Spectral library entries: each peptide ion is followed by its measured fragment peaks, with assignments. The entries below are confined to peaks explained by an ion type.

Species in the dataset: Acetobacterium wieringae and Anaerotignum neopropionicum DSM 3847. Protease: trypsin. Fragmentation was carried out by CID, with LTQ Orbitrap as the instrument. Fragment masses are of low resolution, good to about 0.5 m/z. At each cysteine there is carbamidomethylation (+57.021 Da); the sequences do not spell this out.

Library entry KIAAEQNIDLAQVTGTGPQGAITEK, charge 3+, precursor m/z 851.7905
1089.2[100] [b22++]
827.4[82] [b16++]
843.4[67] [y8]
900.4[61] [y9]
1167.6[52] [b11]
1058.8[50] [y11]
748.6[50] [b14++]
1204.1[44] [b24++]
697.7[44] [b13++]
1020.9[42] [y20++]
377.3[33] [y3]
1159.6[32] [y12]
968.5[26] [b19++]
580.8[25] [y12++]
1394.7[25] [b13]
1085.4[22] [y21++]
1032.3[19] [b21++]
490.2[16] [y4]
1295.6[16] [b12]
629.8[15] [y13++]
901.6[15] [y9 isotope]
618.3[12] [y6]
543.2[12] [y5-H2O]
Match probability: 99%